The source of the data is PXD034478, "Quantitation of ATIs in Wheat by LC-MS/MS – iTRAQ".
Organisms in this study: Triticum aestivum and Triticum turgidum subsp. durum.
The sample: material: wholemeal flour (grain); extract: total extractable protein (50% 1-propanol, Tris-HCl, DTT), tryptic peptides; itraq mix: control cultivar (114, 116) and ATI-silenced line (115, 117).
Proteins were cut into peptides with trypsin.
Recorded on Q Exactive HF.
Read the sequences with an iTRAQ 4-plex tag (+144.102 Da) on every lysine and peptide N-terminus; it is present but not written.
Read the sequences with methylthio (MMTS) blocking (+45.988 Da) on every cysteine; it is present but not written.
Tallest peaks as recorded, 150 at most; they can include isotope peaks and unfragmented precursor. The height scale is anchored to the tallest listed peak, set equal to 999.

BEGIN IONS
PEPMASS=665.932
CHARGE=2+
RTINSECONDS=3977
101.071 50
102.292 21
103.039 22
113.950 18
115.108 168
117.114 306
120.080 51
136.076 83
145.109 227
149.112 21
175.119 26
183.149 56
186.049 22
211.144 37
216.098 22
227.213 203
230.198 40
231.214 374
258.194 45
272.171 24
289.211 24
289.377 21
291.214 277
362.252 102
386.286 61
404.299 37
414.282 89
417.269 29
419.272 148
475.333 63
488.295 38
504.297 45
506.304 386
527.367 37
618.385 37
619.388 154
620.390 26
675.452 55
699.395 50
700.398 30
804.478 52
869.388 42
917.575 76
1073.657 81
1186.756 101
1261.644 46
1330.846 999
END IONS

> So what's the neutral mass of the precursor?
1329.849 Da, where the mass equals 2 times (m/z − 1.00728).

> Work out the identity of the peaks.
y1 +K	291.214
y2 +A	362.252
y3 +L	475.333
y5 +SL	675.452
y7 +IE	917.575
y9 +GV	1073.657
b1 +I	258.194
b3 +GV	414.282
b4 +I	527.367
a1	230.198
a3	386.286
precursor	1330.846
intact tag	145.109
reporter ion	115.108
reporter ion	117.114

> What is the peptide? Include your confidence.
IGVIESLLAK - almost certain

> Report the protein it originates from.
Phosphoglycerate kinase, cytosolic (P12783, Triticum aestivum), residues 207 to 216; number of other genes with the same peptide: 8.

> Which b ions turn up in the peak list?
b1, b3 and b4.

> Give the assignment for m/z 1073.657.
What appears at m/z 1073.657 is y9, namely the last 9 residues (GVIESLLAK), charge 1+.